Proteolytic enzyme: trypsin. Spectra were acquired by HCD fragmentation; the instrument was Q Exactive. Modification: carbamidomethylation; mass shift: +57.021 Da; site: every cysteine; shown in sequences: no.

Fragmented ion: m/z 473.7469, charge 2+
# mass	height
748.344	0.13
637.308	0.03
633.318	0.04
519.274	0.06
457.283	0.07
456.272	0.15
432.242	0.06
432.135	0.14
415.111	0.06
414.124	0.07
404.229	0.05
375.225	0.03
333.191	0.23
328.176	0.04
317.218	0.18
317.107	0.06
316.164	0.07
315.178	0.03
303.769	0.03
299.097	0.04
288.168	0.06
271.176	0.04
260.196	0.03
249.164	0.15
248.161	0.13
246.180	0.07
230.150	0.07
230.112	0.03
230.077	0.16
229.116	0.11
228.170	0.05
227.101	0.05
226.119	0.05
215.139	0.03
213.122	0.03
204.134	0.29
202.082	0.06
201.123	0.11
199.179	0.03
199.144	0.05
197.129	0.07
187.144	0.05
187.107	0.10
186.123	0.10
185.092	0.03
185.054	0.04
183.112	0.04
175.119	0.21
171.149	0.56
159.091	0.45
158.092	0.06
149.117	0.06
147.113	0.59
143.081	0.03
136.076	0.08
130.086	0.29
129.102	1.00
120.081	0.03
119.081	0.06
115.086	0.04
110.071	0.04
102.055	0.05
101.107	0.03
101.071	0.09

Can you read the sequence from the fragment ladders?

The precursor sits at m/z 473.7469 with charge 2+, so the neutral mass is 945.479 Da.

y series, reading in from the C-terminus, initial value water plus a proton (19.018):
y1 147.113: +128.095 = K
y2 204.134: +57.021 = G
y3 317.218: +113.084 = L/I
y4 432.242: +115.024 = D
y5 519.274: +87.032 = S
y6 633.318: +114.044 = N
y7 748.344: +115.026 = D
Gap between the last y ion and the whole peptide (MH+): 198.14 = possibly V + V

So far the sequence reads (198.14 Da)DNSDLGK, with masses in place of the unread parts. Each L may be isoleucine.

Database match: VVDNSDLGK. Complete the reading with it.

The gap of 198.14 is VV, calculated 198.137.
The whole peptide comes to 945.477 Da, against 945.479 measured.

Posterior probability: 0.99
Labelled peaks:
- y1, 147.113
- y2, 204.134
- y3, 317.218
- y4, 432.242
- y5, 519.274
- y6, 633.318
- y7, 748.344
- b2, 199.144
- y1-H2O, 129.102
- y1-NH3, 130.086
- y2-H2O, 186.123
- y2-NH3, 187.107
- a2, 171.149
- int. DNS-H2O, 299.097
- int. DNS, 317.107
- int. DNSD, 432.135
- Imm-K, 101.107